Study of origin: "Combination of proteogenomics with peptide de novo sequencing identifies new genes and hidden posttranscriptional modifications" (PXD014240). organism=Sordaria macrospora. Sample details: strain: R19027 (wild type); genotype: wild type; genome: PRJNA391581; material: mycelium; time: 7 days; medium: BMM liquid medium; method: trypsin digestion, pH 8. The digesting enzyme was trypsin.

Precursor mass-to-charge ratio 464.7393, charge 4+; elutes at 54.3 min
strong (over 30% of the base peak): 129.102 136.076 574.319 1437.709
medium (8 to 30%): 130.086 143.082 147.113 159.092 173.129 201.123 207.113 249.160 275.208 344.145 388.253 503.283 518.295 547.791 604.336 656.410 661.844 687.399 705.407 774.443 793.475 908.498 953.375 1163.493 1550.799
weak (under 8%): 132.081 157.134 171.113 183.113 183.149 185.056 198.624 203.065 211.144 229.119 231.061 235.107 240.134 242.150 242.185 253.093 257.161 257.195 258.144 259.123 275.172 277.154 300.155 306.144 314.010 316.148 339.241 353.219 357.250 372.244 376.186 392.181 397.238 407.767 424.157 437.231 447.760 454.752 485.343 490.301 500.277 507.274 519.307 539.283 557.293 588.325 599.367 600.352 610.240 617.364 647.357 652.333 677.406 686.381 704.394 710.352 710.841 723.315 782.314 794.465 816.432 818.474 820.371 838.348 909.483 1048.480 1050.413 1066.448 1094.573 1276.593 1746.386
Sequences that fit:
1) AAYLDDLWDHGNPLKK: firm, 99%
Matched intensity: 62%; Cleavages seen: 12 of 15; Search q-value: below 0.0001; Protein's organism: Sordaria macrospora; Precursor neutral mass: 1854.928 Da; Order not shown by the fragments: G11-N12, P13-L14
Peak labels: y1 147.11, y2 275.21, y4 485.34, y6 656.41, y7 793.48, y7(2+) 397.24, y8 908.50, y8(2+) 454.75, y9 1094.57, y9(2+) 547.79, y10(2+) 604.34, y11(2+) 661.84, y12 1437.71, y13 1550.80, b2 143.08, b3 306.14, y1-H2O 129.10, y1-NH3 130.09, y2-H2O 257.20, y9-NH3(2+) 539.28, y12-H2O(2+) 710.35, y12-NH3(2+) 710.84, internal PL-CO 183.15, internal LD-CO 201.12, internal DD-CO 203.07, internal AY-CO 207.11, internal PL 211.14, internal LD 229.12, internal DD 231.06, internal AY 235.11, internal LK 242.19, internal YL-CO 249.16, internal DH 253.09, internal YL 277.15, internal PLK 339.24, internal LDD 344.15, internal YLD 392.18, internal DHGN 424.16, imm. Y 136.08, imm. W 159.09